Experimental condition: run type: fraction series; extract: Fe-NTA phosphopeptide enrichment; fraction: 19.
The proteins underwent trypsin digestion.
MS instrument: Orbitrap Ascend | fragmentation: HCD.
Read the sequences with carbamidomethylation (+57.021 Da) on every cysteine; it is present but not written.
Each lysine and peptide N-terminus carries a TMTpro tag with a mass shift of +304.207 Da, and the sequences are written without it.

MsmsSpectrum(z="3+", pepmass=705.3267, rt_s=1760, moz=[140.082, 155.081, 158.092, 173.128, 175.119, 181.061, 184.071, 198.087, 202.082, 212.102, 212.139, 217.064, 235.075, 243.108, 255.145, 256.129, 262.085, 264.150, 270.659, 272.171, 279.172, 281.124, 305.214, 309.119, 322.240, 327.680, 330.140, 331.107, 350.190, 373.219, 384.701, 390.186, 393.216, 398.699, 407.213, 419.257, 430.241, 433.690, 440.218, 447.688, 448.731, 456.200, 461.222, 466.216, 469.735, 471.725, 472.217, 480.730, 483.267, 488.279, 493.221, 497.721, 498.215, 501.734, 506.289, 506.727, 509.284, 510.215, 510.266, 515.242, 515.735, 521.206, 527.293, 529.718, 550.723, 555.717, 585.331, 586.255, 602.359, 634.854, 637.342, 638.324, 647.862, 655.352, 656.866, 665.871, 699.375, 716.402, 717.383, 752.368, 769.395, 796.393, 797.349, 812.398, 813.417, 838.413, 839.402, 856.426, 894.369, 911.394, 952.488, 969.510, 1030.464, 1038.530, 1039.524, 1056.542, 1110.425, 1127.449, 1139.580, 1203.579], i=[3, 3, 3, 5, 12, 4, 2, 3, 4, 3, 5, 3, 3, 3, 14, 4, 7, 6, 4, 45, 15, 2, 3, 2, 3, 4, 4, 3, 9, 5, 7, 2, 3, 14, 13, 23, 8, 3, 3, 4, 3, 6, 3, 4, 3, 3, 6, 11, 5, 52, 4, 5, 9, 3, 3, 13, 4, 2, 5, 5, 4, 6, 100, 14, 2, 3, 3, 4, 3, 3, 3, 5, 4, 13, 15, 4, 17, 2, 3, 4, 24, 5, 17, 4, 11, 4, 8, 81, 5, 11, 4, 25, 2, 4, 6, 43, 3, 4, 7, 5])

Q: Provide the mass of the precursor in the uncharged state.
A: 2112.958 Da, found by subtracting 1.00728 from the m/z and multiplying the difference by 3.

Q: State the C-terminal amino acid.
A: Arginine [R].

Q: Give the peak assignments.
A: 175.119 (y1 +R), 272.171 (y2 +P), 373.219 (y3 +T), 430.241 (y4 +G), 527.293 (y5 +P), 264.150 (y5(2+)), 655.352 (y6 +Q), 769.395 (y7 +N), 856.426 (y8 +S), 969.510 (y9 +L), 1056.542 (y10 +S), 1203.579 (y11 +M(ox)), 419.257 (b1 +N), 586.255 (b2 +S(ph)), 797.349 (b4 +PN), 911.394 (b5 +N), 158.092 (y1-NH3), 255.145 (y2-NH3), 509.284 (y5-H2O), 510.266 (y5-NH3), 637.342 (y6-H2O), 638.324 (y6-NH3), 752.368 (y7-NH3), 838.413 (y8-H2O), 839.402 (y8-NH3), 952.488 (y9-NH3), 1038.530 (y10-H2O), 1039.524 (y10-NH3), 1139.580 (y11-CH4SO), 488.279 (b2-H3PO4), 585.331 (b3-H3PO4), 699.375 (b4-H3PO4), 813.417 (b5-H3PO4), 894.369 (b5-NH3), 1127.449 (b7-H2O), 155.081 (internal PG), 184.071 (internal SN-H2O), 202.082 (internal SN), 212.102 (internal PN), 217.064 (internal M(ox)S-H2O), 235.075 (internal M(ox)S), 243.108 (internal NQ), 256.129 (internal PGT), 262.085 (internal NM(ox)), 330.140 (internal SNQ), 305.214 (whole tag)

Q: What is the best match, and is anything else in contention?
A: NS(ph)PNNM(ox)SLSNQPGTPR
Confidence: 99%

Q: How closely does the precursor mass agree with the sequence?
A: The calculated m/z comes out at 705.3268, for an error of -0.1 ppm.